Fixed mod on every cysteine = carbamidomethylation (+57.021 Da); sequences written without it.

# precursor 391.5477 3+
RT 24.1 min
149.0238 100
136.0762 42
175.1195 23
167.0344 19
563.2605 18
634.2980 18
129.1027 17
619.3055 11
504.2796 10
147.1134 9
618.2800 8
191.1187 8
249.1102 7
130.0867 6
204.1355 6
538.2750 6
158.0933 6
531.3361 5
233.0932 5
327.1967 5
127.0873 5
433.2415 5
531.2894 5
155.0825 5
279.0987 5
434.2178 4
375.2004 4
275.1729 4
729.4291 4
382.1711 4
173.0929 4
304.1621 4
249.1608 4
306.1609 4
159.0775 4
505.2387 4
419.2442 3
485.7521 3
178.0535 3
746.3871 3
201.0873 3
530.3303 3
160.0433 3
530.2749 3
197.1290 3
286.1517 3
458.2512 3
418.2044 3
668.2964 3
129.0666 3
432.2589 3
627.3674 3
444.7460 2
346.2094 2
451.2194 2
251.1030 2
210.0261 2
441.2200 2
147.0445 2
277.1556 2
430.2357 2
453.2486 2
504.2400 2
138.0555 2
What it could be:
1. LAELKNEAER (0.90)
Calculated mass: 1171.6197 Da; Cleavages seen: 8 of 9; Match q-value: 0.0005; Species: Chlamydomonas reinhardtii; Order not shown by the fragments: A2-E3
Peak labels: [(175.1195, "y1"), (304.1621, "y2"), (375.2004, "y3"), (504.2400, "y4"), (618.2800, "y5"), (746.3871, "y6"), (430.2357, "y7^2"), (530.2749, "y9^2"), (158.0933, "y1-NH3"), (286.1517, "y2-H2O"), (485.7521, "y8-H2O^2")]

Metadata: This sample is of Chlamydomonas reinhardtii origin. The study examines how the LHC-like protein LHL4, induced by UV-B and blue light photoreceptor signalling in Chlamydomonas reinhardtii, protects photosystem II under light stress. Crosslinking mass spectrometry was applied to LHL4-containing blue native gel bands from thylakoids to map its interaction with monomeric photosystem II core complexes. The digesting enzyme was trypsin. The experiment used Orbitrap Exploris 480 as its mass spectrometer.